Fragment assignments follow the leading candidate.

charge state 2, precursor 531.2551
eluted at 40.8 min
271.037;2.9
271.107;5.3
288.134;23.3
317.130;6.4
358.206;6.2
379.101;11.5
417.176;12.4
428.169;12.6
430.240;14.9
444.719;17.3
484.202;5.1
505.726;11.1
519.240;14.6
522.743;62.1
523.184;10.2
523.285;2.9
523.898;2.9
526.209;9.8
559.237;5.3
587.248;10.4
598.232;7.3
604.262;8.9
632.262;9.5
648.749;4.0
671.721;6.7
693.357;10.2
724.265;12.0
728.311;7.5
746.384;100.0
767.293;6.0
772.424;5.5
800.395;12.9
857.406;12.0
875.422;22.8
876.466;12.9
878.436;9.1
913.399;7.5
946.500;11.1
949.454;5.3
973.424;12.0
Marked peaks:
430.240  y3 +WPK
746.384  y6 +TNT
875.422  y7 +E
417.176  b3 +WET
632.262  b5 +NT
857.406  y7-H2O
288.134  a2
522.743  parent-NH3^2
Possible sequences:
1. WETNTWPK - secure, 98%
Elemental formula: C50H68N12O14; Theoretical neutral mass: 1060.4978 Da; Error: -2.0 ppm; Bond coverage: 4 of 7; Source protein: Nickel-dependent hydrogenase, large subunit (Fjoh_3907, A5FD05); Protein positions: 466-473; Neutral mass: 1060.496 Da

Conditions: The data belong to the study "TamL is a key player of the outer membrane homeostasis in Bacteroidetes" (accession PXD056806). Sample from Flavobacterium johnsoniae. Conditions of this sample: medium: CYE medium. The proteins were cleaved with trypsin. The instrument was timsTOF Pro.